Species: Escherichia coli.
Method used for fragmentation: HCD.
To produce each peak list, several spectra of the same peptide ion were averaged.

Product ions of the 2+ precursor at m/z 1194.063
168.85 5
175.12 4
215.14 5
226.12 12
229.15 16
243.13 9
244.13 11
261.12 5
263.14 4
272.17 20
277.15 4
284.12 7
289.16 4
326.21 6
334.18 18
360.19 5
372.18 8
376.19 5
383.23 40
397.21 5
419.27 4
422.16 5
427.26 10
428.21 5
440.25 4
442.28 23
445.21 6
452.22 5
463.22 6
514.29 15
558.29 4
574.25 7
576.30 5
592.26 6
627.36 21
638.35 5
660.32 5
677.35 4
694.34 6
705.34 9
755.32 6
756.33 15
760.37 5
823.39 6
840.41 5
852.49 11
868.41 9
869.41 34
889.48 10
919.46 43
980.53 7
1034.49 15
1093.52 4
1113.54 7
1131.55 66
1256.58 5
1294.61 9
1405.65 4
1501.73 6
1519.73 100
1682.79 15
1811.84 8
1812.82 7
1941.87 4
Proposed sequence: LGYLEEYPQYPN(+0.98)GTFGDAVPR
P(correct): 0.98
Alternatives: none
PTMs: deamidation on N12; Elemental formula: C110H155N25O35; Theoretical neutral mass: 2386.1117 Da; Intensity explained: 59%; Taxon: Escherichia coli
Peak identities: y1 at 175.12, internal LE-CO at 215.14, internal PQ at 226.12, internal LE at 243.13, internal YP at 261.12, y2 at 272.17, internal YL at 277.15, b3 at 334.18, internal LEE at 372.18, internal EEY at 422.16, y4 at 442.28, internal GYLE at 463.22, b5-H2O at 558.29, b5 at 576.30, a6 at 677.35, b6 at 705.34, y14^2 at 760.37, a7 at 840.41, b7 at 868.41, y9 at 919.46, y10 at 1034.49, b9 at 1093.52, y11-H2O at 1113.54, y11 at 1131.55, b10 at 1256.58, y12 at 1294.61, y13-NH3 at 1405.65, y14 at 1519.73, y15 at 1682.79, y16 at 1811.84, b16-H2O at 1812.82